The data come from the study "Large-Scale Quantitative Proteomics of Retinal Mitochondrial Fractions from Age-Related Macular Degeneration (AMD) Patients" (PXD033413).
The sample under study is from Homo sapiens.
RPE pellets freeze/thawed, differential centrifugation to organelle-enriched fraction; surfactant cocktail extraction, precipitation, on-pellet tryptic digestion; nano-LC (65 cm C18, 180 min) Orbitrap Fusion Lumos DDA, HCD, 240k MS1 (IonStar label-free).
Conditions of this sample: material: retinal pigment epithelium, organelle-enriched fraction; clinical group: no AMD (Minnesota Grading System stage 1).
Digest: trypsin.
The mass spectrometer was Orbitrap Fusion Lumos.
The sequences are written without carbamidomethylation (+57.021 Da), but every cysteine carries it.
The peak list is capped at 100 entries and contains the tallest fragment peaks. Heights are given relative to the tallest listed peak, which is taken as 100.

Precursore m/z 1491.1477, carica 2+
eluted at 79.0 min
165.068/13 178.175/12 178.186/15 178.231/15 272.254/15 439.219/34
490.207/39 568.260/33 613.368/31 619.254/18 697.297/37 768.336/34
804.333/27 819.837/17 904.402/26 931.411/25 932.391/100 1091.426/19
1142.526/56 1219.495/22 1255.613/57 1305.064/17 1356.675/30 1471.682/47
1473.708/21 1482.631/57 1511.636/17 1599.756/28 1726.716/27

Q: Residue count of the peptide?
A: It has 24 residues.

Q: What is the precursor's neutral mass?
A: 2980.281 Da, where the mass equals 2 times (m/z − 1.00728).

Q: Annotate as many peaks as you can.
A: {"439.219": "y3", "490.207": "b4", "568.260": "y4", "619.254": "b5", "697.297": "y5", "768.336": "y6", "804.333": "b7", "931.411": "y7", "932.391": "b8", "1091.426": "y8", "1142.526": "b10", "1219.495": "y9", "1255.613": "b11", "1356.675": "b12", "1471.682": "b13", "1482.631": "p-NH3 2+", "1599.756": "b14", "1726.716": "y13"}

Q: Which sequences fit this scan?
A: {"RSMDEANQPLLTDQYQCYAEEYEK": "confident, 99%"}